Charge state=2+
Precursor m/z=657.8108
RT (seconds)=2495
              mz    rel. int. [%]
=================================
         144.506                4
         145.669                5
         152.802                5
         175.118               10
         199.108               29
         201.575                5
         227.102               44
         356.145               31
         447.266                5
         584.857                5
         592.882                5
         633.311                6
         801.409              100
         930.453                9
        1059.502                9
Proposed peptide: ASPEEPASLEER
Conf.: good, 90%
Formula: C54H87N15O23
Monoisotopic mass: 1313.6099 Da
Mass error: -2.2 ppm
Share of listed intensity explained: 87%
Bond coverage: 5 of 11
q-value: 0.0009
Neutral mass: 1313.607 Da
Stretches of unproven order: A1-P3, P6-A7, S8-E11
Assignments: 801.409: y7, 227.102: int PE, 356.145: int PEE, 199.108: int PE-CO, 175.118: y1, 930.453: y8, 1059.502: y9, 633.311: y5

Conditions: Source species: Equus caballus. Cleavage enzyme: trypsin. The data were collected using HCD fragmentation.